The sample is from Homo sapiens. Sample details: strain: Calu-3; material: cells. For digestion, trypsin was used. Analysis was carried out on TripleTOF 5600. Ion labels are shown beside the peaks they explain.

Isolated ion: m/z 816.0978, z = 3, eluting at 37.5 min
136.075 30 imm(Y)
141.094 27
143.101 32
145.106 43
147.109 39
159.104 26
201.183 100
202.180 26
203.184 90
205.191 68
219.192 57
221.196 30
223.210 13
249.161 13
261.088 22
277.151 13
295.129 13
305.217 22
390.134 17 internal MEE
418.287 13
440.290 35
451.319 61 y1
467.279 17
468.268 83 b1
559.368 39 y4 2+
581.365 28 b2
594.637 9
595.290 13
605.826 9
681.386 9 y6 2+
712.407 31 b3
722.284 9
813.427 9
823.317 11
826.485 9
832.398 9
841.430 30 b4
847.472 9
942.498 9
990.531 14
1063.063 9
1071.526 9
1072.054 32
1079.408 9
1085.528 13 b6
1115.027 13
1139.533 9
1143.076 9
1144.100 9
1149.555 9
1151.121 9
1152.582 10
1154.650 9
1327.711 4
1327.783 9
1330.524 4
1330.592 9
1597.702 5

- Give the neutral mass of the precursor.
  2445.272 Da, the result of (m/z minus 1.00728) times 3.

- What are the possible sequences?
  (+304.21)-YLMEEDEDAYK(+304.21)K(+304.21)
Confidence: 98%

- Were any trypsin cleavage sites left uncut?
  The number of missed sites is 1: after K11.

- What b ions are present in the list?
  b1, b2, b3, b4 and b6.